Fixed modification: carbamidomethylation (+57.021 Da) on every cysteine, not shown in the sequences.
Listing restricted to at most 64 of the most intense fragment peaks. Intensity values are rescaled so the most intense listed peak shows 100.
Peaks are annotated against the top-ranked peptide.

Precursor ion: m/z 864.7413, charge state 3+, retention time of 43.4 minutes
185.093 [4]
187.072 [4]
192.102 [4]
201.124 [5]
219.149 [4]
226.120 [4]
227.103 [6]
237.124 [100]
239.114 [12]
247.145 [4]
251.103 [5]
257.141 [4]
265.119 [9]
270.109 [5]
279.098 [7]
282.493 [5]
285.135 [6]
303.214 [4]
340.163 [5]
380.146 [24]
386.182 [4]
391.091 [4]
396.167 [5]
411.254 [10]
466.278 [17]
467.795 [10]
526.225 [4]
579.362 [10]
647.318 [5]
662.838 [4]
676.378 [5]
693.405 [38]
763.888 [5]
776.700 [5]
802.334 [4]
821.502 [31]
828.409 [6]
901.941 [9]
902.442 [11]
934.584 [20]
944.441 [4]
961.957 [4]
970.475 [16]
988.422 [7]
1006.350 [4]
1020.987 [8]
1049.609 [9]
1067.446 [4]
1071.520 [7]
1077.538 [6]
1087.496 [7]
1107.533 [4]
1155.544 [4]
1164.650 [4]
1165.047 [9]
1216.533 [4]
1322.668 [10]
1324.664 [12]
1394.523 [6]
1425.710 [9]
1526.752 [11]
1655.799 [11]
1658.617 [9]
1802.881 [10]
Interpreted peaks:
- 237.12: a2
- 693.41: y5
- 821.50: y6
- 380.15: b3
- 934.58: y7
- 466.28: y3
- 970.48: y15 2+
- 239.11: int(TH)
- 1324.66: y10
- 902.44: y14 2+ M+1
- 1655.80: y13
- 1526.75: y12
- 579.36: y4
- 411.25: y6 2+
- 1802.88: y14
- 467.80: y7 2+
- 265.12: b2
- 1049.61: y8
- 901.94: y14 2+
- 1658.62: b14
- 1425.71: y11
- 1020.99: y16 2+
- 279.10: int(YD)
- 1071.52: y17 2+
- 285.14: int(HF)
- 828.41: y13 2+
- 763.89: y12 2+
- 676.38: y5-NH3
- 251.10: int(YD-CO)
- 776.70: y19 3+
- 340.16: int(TTH)
- 1164.65: y9
- 386.18: int(THF)
- 961.96: y15-NH3 2+
- 391.09: int(CDD)
- 257.14: int(HF-CO)
- 303.21: y2
- 662.84: y10 2+
- 1155.54: y19-H2O 2+
- 187.07: int(DA)
Candidates, best first:
1. TYDATTHFETTCDDIKNIYKR [0.99]
Backbone bonds with an ion: 18 of 20
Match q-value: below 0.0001
Precursor neutral mass: 2591.202 Da

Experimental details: The sample was obtained from Homo sapiens. The sample: strain: MDA-MB-231; material: conditioned medium (secretome); health: breast cancer; time: 48 h conditioning. Protease: trypsin. MS/MS acquired on Q Exactive HF.